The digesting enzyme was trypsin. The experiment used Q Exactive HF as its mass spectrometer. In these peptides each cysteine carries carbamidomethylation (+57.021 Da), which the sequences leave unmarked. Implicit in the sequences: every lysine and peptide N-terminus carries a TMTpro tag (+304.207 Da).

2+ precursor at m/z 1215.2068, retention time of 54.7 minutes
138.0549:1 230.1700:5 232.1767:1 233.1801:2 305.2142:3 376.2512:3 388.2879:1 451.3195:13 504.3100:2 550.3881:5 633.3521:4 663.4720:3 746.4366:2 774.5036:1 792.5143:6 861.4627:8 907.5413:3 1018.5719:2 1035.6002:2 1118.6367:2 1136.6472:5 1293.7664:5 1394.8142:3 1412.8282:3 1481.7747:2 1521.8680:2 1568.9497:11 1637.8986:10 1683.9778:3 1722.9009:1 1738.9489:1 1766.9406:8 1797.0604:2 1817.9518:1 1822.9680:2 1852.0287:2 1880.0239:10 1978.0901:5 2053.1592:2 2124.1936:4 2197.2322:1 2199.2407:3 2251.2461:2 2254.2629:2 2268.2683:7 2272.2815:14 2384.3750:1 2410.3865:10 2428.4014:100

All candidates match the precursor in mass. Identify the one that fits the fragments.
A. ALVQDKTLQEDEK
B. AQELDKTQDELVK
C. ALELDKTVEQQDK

Chosen: B (AQELDKTQDELVK). In terms of matched b and y ions, the counts are 2 for A, 20 for B and 2 for C.

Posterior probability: 99%
Annotation: intact tag 305.2142, b1 376.2512, y1 451.3195, b2 504.3100, y2 550.3881, b3 633.3521, y3 663.4720, b4 746.4366, y4-H2O 774.5036, y4 792.5143, b5 861.4627, y5 907.5413, y6-NH3 1018.5719, y6 1035.6002, y7-H2O 1118.6367, y7 1136.6472, b6 1293.7664, b7 1394.8142, y8 1568.9497, b9 1637.8986, y9 1683.9778, a10 1738.9489, b10 1766.9406, y10 1797.0604, a11 1852.0287, b11 1880.0239